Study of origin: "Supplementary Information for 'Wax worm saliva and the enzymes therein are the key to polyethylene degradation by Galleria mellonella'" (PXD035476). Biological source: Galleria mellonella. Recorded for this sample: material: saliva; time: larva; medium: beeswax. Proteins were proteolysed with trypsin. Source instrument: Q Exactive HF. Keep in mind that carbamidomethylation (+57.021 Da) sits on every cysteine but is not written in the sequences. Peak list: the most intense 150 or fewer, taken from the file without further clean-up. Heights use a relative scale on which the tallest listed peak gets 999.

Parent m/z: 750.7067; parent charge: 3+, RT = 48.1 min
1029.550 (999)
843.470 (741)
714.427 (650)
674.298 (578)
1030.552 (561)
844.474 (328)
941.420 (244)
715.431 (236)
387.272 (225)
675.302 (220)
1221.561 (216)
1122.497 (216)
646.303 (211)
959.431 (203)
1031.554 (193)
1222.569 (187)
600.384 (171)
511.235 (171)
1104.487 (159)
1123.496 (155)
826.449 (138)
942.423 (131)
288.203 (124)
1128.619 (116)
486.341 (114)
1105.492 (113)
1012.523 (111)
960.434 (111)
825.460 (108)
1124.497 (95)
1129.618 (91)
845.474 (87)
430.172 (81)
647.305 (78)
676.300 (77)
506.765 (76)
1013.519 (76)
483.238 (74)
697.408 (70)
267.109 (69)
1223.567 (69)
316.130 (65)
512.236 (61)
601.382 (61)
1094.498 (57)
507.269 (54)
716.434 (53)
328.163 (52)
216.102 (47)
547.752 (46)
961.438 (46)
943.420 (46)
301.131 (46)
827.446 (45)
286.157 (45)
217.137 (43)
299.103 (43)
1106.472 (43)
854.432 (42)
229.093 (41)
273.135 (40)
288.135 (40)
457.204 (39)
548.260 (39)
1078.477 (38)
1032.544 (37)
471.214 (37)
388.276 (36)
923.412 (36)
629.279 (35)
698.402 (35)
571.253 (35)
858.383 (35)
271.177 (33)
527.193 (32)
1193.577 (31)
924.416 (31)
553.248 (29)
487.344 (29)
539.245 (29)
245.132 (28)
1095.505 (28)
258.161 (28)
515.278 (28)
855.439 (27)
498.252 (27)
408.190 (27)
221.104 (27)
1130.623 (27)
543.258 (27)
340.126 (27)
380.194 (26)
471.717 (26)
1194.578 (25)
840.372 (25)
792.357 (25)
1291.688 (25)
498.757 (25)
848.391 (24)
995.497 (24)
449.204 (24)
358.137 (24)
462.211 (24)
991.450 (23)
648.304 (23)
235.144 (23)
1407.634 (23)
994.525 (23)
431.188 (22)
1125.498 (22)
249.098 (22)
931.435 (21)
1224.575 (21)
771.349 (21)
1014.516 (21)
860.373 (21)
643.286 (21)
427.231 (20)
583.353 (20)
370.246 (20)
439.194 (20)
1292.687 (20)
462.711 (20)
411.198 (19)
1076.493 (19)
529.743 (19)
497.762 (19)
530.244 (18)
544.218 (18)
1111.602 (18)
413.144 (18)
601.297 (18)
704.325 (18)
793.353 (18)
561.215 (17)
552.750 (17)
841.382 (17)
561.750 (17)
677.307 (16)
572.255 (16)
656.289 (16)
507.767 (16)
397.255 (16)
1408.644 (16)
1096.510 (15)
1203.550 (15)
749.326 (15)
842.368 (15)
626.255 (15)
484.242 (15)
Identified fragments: y2 (288.20); y3 (387.27); y4 (486.34); y5 (600.38); y6 (714.43); y7 (843.47); y8 (1029.55); y8++ (515.28); y9 (1128.62); y10 (1291.69); b2 (245.13); b4 (511.24); b5 (674.30); b6 (771.35); b7 (858.38); b8 (959.43); b9 (1122.50); b9++ (561.75); b10 (1221.56); b11 (1407.63); b11++ (704.33); y2-NH3 (271.18); y3-NH3 (370.25); y5-NH3 (583.35); y7-H2O (825.46); y7-NH3 (826.45); y8-NH3 (1012.52); y8-NH3++ (506.77); y9-NH3 (1111.60); b5-H2O (656.29); b7-H2O (840.37); b8-H2O (941.42); b8-H2O++ (471.21); b9-H2O (1104.49); b9-H2O++ (552.75); b10-H2O (1203.55); b15-H2O++ (923.41); a2 (217.14); a4 (483.24); a5 (646.30); a8 (931.44); a9 (1094.50); internal NN (229.09); internal EH-H2O (249.10); internal VW-CO (258.16); internal EH (267.11); internal HY-CO (273.14); internal VW (286.16); internal WE-CO (288.14); internal HY (301.13); internal WE (316.13); internal NNV (328.16); internal ENN-H2O (340.13); internal ENN (358.14); internal LEH (380.19); internal NNVV (427.23); internal EHY (430.17); internal YPST (449.20); internal ENNV (457.20); internal LEHY (543.26); internal WENN (544.22); y3 isotope (388.28); b8-H2O++ isotope (471.72); a4 isotope (484.24); y4 isotope (487.34); y8-NH3++ isotope (507.27); y8-NH3++ 2nd isotope (507.77); b4 isotope (512.24); y5 isotope (601.38); a5 isotope (647.31); a5 2nd isotope (648.30); b5 isotope (675.30); b5 2nd isotope (676.30); b5 3rd isotope (677.31); y6 isotope (715.43); y6 2nd isotope (716.43); y7-NH3 isotope (827.45); b7-H2O isotope (841.38); y7 isotope (844.47); y7 2nd isotope (845.47); b8-H2O isotope (942.42); b8-H2O 2nd isotope (943.42); b8 isotope (960.43); b8 2nd isotope (961.44); y8-NH3 isotope (1013.52); y8-NH3 2nd isotope (1014.52); y8 isotope (1030.55); y8 2nd isotope (1031.55); a9 isotope (1095.51); a9 2nd isotope (1096.51); b9-H2O isotope (1105.49); b9 isotope (1123.50); b9 2nd isotope (1124.50); b9 3rd isotope (1125.50); y9 isotope (1129.62); y9 2nd isotope (1130.62); b10 isotope (1222.57); b10 2nd isotope (1223.57); b10 3rd isotope (1224.58); y10 isotope (1292.69); b11 isotope (1408.64)
Candidates, best first:
- MLEHYPSTYVWENNVVIR (prob. 0.99)
PTMs: none; Molecular formula: C103H152N26O29S; Calculated monoisotopic mass: 2249.0939 Da; Mass error: +1.9 ppm; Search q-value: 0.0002; Observed mass: 2249.098 Da; Stretches of unproven order: M1-L2, E3-H4, I17-R18